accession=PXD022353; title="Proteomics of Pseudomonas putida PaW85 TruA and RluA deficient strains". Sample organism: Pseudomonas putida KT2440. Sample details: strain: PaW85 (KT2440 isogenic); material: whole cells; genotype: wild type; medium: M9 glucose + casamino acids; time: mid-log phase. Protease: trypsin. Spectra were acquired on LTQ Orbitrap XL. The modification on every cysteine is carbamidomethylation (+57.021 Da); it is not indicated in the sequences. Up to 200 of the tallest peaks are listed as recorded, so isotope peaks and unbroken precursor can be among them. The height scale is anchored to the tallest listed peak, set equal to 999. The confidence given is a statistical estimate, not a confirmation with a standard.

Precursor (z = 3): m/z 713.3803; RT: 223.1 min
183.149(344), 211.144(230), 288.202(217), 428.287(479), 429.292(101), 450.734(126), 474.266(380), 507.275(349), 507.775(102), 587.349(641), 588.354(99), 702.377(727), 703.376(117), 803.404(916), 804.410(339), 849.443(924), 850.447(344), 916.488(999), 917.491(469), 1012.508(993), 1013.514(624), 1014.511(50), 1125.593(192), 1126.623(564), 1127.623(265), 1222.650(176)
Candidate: LASRYPDLPLYFDLGELR
Estimated confidence: 99%
Mods: none; Chemical formula: C100H152N24O28; Monoisotopic mass: 2137.1208 Da; Bonds covered: 9 of 17; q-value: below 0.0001; From protein: ATP phosphoribosyltransferase regulatory subunit (hisZ, Q88DD7); Taxon: Pseudomonas putida; Measured neutral mass: 2137.119 Da
Peaks accounted for:
- b8+, 916.488
- y8+, 1012.508
- y7+, 849.443
- b7+, 803.404
- y6+, 702.377
- y5+, 587.349
- y8+ iso1, 1013.514
- b10+, 1126.623
- b8+ iso1, 917.491
- y4+, 474.266
- b9++, 507.275
- y7+ iso1, 850.447
- LP-CO internal, 183.149
- b7+ iso1, 804.410
- b10+ iso1, 1127.623
- LP internal, 211.144
- y2+, 288.202
- y9+, 1125.593
- y10+, 1222.650
- y6+ iso1, 703.376
- b9++ iso1, 507.775
- y5+ iso1, 588.354
- y8+ iso2, 1014.511